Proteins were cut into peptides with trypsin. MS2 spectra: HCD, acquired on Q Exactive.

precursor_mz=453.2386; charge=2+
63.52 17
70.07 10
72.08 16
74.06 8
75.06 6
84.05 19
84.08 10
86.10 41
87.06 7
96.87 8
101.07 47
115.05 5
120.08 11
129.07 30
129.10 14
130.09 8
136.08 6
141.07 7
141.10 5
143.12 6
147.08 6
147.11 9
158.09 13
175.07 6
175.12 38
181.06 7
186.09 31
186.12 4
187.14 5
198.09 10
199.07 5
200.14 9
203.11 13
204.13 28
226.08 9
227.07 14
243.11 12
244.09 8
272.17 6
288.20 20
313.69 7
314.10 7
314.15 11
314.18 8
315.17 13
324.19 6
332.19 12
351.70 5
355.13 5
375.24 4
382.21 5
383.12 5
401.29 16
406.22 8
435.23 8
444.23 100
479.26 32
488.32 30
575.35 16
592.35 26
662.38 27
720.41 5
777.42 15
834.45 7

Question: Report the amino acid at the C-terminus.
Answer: That is arginine (R).

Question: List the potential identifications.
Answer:
* QDSSSLLR | 99%

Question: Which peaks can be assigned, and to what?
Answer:
| m/z | ion |
|---|---|
| 175.12 | y(1) |
| 288.20 | y(2) |
| 401.29 | y(3) |
| 488.32 | y(4) |
| 575.35 | y(5) |
| 662.38 | y(6) |
| 777.42 | y(7) |
| 244.09 | b(2) |
| 158.09 | y(1)-NH3 |
| 226.08 | b(2)-H2O |
| 227.07 | b(2)-NH3 |
| 314.10 | b(3)-NH3 |
| 101.07 | a(1) |
| 444.23 | precursor-H2O++ |
| 147.08 | int SS-CO |
| 175.07 | int SS |
| 84.05 | Imm-Q-NH3 |
| 86.10 | Imm-L/I |

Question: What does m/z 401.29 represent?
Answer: The peak at m/z 401.29 comes from y(3), that is, the last 3 residues (LLR), charge 1+.

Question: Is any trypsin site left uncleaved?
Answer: No, none.

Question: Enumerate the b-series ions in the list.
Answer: b2.

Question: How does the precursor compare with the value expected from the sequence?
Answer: That is an error of +1.4 ppm, since the calculated m/z is 453.2380.